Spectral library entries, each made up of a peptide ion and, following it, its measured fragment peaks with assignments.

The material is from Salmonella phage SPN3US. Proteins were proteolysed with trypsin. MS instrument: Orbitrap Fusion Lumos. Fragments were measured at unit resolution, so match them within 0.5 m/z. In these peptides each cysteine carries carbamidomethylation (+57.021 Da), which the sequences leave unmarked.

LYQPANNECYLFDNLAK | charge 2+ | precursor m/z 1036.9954
101.1: 556
110.1: 455
120.1: 322 (imm F)
128.1: 382
129.1: 772 (y1-H2O)
130.1: 307
136.0: 785 (imm Y)
147.0: 478 (y1)
169.1: 304
175.2: 633
183.2: 346
185.2: 507
200.2: 428
212.1: 281
218.2: 421 (y2)
223.2: 284
225.2: 317
227.2: 287
228.2: 293
229.2: 312
235.1: 296
241.3: 672
242.2: 398
244.2: 463
249.1: 999 (a2)
254.2: 271
269.2: 386
272.2: 279
277.2: 371 (b2)
280.2: 300
283.2: 403
292.1: 384
294.2: 375
299.3: 275
316.2: 284
325.1: 275
355.2: 338
372.2: 345
395.2: 377
397.2: 746
398.2: 277
445.2: 470 (y4)
460.3: 344
467.3: 270
485.4: 379
499.7: 302
502.4: 277 (b4)
510.3: 427
512.3: 351
523.4: 487
560.4: 380 (y5)
561.3: 322
585.6: 299
602.3: 272
651.4: 338
686.5: 401
694.4: 325
706.5: 283
707.4: 380 (y6)
820.4: 278 (y7)
858.4: 421
973.5: 326
1014.6: 531
1143.8: 328 (y9)
Assignment confidence: 0.99

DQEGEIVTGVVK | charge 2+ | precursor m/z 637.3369
129.2: 222 (y1-H2O)
130.2: 74
133.1: 678
136.1: 171
147.1: 228 (y1)
187.1: 137
209.1: 125
210.1: 61
216.2: 105 (a2)
226.1: 233 (b2-H2O)
227.1: 362 (b2-NH3)
228.1: 64
241.2: 108
243.1: 78
244.2: 999 (b2)
246.2: 229 (y2)
254.2: 84
258.2: 89
296.2: 96
298.2: 61
300.2: 70
310.2: 76
316.2: 87
328.1: 65
329.3: 66
353.2: 73
355.2: 61 (b3-H2O)
356.2: 164 (b3-NH3)
357.3: 125
371.2: 61
373.2: 200 (b3)
401.5: 83
402.2: 235 (y4 or a4)
413.2: 93 (b4-NH3)
427.1: 67
456.2: 95
482.2: 68
500.4: 71
503.3: 458 (y5)
524.2: 152
542.3: 60 (b5-NH3)
543.9: 57
555.7: 99
559.4: 61 (b5)
571.0: 72
573.4: 73
602.4: 521 (y6)
603.4: 66 (y6 isotope)
619.5: 71
628.6: 116 (precursor-H2O++)
656.4: 126
715.4: 417 (y7)
716.4: 58 (y7 isotope)
761.5: 57
767.3: 59
785.4: 82
844.5: 122 (y8)
857.4: 81
883.4: 62
901.5: 765 (y9)
902.6: 69 (y9 isotope)
1012.6: 117 (y10-H2O)
1030.6: 442 (y10)
1031.6: 147 (y10 isotope)
Assignment confidence: 0.99

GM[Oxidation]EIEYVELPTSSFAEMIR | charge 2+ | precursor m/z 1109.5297
120.2: 205 (imm F)
175.2: 469 (y1)
187.1: 114 (b2-H2O)
205.1: 316 (b2)
215.2: 128
232.1: 156
235.2: 131
243.2: 229
260.1: 215
263.2: 154
270.1: 151 (y2-H2O)
277.0: 160
287.1: 137
316.2: 138 (b3-H2O)
331.2: 156
333.2: 520
334.0: 677 (b3)
335.0: 129
342.1: 118
355.2: 140
358.1: 222
373.1: 143
383.2: 125
389.1: 130
390.2: 118
394.2: 130
419.2: 272 (y3)
429.2: 118 (b4-H2O)
434.1: 149
442.2: 124
447.1: 125 (b4)
460.1: 238
477.2: 121
487.3: 125
488.2: 190
502.2: 133
505.2: 254
512.1: 160
526.2: 203
543.3: 999
544.2: 136
548.2: 143 (y4)
558.3: 116 (b5-H2O)
559.3: 175
576.2: 125 (b5)
600.2: 151
617.2: 137
648.2: 161
656.3: 120
665.3: 138
671.3: 326
673.2: 119
747.2: 154
800.5: 116
887.5: 224
1001.4: 137
1115.4: 196
1138.5: 686 (y10)
1139.5: 691
1229.5: 315
1251.7: 129 (y11)
1252.5: 181
1342.5: 317
1455.7: 160
Assignment confidence: 0.99

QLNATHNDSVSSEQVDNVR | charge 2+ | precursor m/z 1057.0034
110.1: 405 (imm H)
129.1: 119
175.1: 433 (y1)
196.2: 105
214.2: 128 (a2)
224.2: 108 (b2-H2O)
242.3: 294 (b2)
252.2: 147
338.2: 128 (b3-H2O)
339.2: 394 (b3-NH3)
345.3: 270
356.2: 110 (b3)
371.2: 160 (y3-NH3)
388.2: 540 (y3)
409.2: 124 (b4-H2O)
410.2: 141 (b4-NH3)
430.3: 130
483.3: 131
493.4: 147
494.2: 106
503.2: 277 (y4)
510.3: 104 (b5-H2O)
511.3: 183 (b5-NH3)
537.2: 118
602.4: 233 (y5)
630.2: 152
647.2: 136
648.4: 166 (b6-NH3)
665.3: 122 (b6)
672.8: 104
678.8: 106
730.4: 438 (y6)
740.5: 205
759.4: 184
762.4: 148 (b7-NH3)
784.5: 116
793.3: 414 (y14++)
843.8: 186 (y15++)
859.4: 282 (y7)
877.5: 113 (b8-NH3)
879.5: 147 (y16++)
915.6: 141
916.5: 156
927.7: 143
936.3: 131
946.4: 303 (y8)
955.6: 185
964.5: 121 (b9-NH3)
992.8: 160
995.1: 104
996.2: 137
1031.6: 119
1033.5: 582 (y9)
1034.5: 125 (y9 isotope)
1038.6: 220
1039.5: 633
1040.4: 124
1048.1: 999 (precursor-H2O++)
1048.9: 221
1132.5: 201 (y10)
1133.5: 113 (y10 isotope)
1219.5: 182 (y11)
1334.5: 130 (y12)
1448.6: 190 (y13)
Assignment confidence: 0.99

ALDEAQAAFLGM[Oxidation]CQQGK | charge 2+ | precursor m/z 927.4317
120.1: 153 (imm F)
129.1: 150 (y1-H2O)
147.1: 160 (y1)
157.1: 442 (a2)
174.1: 143
183.1: 180
185.1: 428 (b2)
200.1: 331
201.1: 174
204.1: 290 (y2)
217.2: 154
229.2: 183
245.1: 664
271.2: 297
289.2: 149
298.1: 125
300.1: 609 (b3)
311.1: 191
314.1: 187 (y3-H2O)
315.2: 330
316.1: 791
329.2: 153
332.2: 274 (y3)
358.1: 147
366.3: 144
382.2: 200
384.2: 142
387.2: 298
400.1: 137
401.2: 266 (a4)
411.2: 222 (b4-H2O)
417.2: 127
426.2: 127
429.2: 413 (b4)
442.3: 167 (y4-H2O)
443.2: 226 (y4-NH3)
444.2: 199
454.2: 134
455.2: 200
460.2: 247 (y4)
472.3: 193 (a5)
482.2: 190 (b5-H2O)
500.2: 346 (b5)
515.2: 235
571.3: 165
586.2: 179
603.2: 161 (y5-NH3)
620.2: 510 (y5)
621.3: 170 (y5 isotope)
628.3: 150 (b6)
699.3: 221 (b7)
760.3: 844
767.3: 136 (y6)
770.4: 156 (b8)
824.3: 999 (y7)
825.3: 133 (y7 isotope)
873.3: 447
937.3: 505 (y8)
1020.4: 511
1084.4: 430 (y9)
1091.5: 448
1155.5: 349 (y10)
1162.5: 302
1226.4: 244 (y11)
Assignment confidence: 0.99